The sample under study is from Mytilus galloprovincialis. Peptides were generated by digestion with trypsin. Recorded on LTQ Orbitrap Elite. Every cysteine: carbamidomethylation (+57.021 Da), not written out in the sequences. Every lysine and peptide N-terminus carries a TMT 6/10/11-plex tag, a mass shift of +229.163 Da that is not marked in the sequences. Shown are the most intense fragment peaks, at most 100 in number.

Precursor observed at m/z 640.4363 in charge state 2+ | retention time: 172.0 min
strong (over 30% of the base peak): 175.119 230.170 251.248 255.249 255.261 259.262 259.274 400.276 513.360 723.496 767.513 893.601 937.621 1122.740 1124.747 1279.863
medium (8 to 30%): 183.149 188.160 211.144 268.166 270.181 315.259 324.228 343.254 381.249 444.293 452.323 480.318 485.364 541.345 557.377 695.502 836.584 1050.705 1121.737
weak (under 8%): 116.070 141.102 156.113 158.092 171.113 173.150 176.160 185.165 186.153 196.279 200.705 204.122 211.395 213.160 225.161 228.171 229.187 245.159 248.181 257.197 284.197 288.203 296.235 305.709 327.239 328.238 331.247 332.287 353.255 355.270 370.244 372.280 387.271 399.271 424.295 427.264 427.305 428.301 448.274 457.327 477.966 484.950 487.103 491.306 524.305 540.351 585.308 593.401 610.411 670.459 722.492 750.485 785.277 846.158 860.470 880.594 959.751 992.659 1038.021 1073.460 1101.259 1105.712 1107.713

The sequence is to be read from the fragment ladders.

At charge 2+, a precursor m/z of 640.4363 gives a neutral mass of 1278.858 Da.

The y ladder begins at 19.018 (water plus a proton) and is read from the C-terminus:
y1 175.119: +156.101 = R
y2 288.203: +113.084 = L/I
y3 387.271: +99.068 = V
y4 444.293: +57.022 = G
y5 557.377: +113.084 = L/I
y6 670.459: +113.082 = L/I
y7 767.513: +97.054 = P
y8 880.594: +113.081 = L/I
y9 937.621: +57.027 = G
Remaining mass between the last y ion and MH+: 342.24 = L/I with the terminal +229.16

The b series is read from the N-terminus and starts from a proton (1.007):
b1 343.254: +342.247 = L/I with the terminal +229.16
b2 400.276: +57.022 = G
b3 513.360: +113.084 = L/I
b4 610.411: +97.051 = P
b5 723.496: +113.085 = L/I
b6 836.584: +113.088 = L/I
b7 893.601: +57.017 = G
From the last b ion to the whole peptide (MH+ - H2O): 368.25 = a gap, left open

Calculated mass 1278.859 Da; matched peptide LGLPILGVIR. The steps do not tell L from I, so the letters chosen there are not shown by the ladders.

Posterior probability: 99%
Marked peaks: 158.092 (y1-NH3), 175.119 (y1), 230.170 (intact tag), 268.166 (internal-GLP), 270.181 (internal-LGV), 284.197 (internal-ILG), 288.203 (y2), 315.259 (a1), 324.228 (internal-LPI), 343.254 (b1), 370.244 (y3-NH3), 372.280 (a2), 381.249 (internal-GLPI), 387.271 (y3), 400.276 (b2), 427.264 (y4-NH3), 444.293 (y4), 480.318 (internal-PILGV), 485.364 (a3), 513.360 (b3), 540.351 (y5-NH3), 557.377 (y5), 593.401 (internal-PILGVI), 610.411 (b4), 670.459 (y6), 695.502 (a5), 723.496 (b5), 750.485 (y7-NH3), 767.513 (y7), 836.584 (b6), 880.594 (y8), 893.601 (b7), 937.621 (y9), 1279.863 (p)